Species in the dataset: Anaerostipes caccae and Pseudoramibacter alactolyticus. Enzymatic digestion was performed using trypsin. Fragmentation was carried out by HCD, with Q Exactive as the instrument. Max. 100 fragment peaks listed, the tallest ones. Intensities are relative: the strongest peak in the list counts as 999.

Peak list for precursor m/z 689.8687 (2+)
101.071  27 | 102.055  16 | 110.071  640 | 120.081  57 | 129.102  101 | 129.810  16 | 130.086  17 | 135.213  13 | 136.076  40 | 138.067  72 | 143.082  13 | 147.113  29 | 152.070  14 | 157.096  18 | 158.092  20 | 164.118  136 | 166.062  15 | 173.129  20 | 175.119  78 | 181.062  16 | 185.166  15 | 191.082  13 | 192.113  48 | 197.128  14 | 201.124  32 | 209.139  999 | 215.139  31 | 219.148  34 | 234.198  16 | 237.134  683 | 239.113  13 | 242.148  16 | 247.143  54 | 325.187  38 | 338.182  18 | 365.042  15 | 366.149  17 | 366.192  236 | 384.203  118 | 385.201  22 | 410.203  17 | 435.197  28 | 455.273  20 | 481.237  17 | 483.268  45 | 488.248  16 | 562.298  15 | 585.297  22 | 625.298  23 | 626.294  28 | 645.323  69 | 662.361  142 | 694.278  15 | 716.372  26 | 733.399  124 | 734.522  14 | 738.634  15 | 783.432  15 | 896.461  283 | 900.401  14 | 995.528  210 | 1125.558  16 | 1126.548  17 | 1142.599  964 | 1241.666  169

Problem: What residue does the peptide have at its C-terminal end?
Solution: That is arginine (R).

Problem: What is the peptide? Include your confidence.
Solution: HVFVYAPLNYR (confidence 0.99)

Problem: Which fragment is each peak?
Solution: 209.139 = a2, 1142.599 = y9, 237.134 = b2, 110.071 = H immonium, 896.461 = y7, 366.192 = b3-18, 995.528 = y8, 1241.666 = y10, 662.361 = y5, 733.399 = y6, 384.203 = b3, 175.119 = y1, 120.081 = F immonium, 247.143 = int(VF), 483.268 = b4, 136.076 = Y immonium, 325.187 = int(PLN), 219.148 = int(VF-28), 435.197 = y3-17, 716.372 = y6-17, 455.273 = a4, 158.092 = y1-17, 338.182 = y2, 410.203 = int(FVY), 488.248 = int(PLNY)

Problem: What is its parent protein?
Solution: Cytidylate kinase (HMP0721_0653, E6MF70, Pseudoramibacter alactolyticus), residues 120 to 130.

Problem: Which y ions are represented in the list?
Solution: y1, y2, y5, y6, y7, y8, y9 and y10.

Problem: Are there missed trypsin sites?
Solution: Count: 0.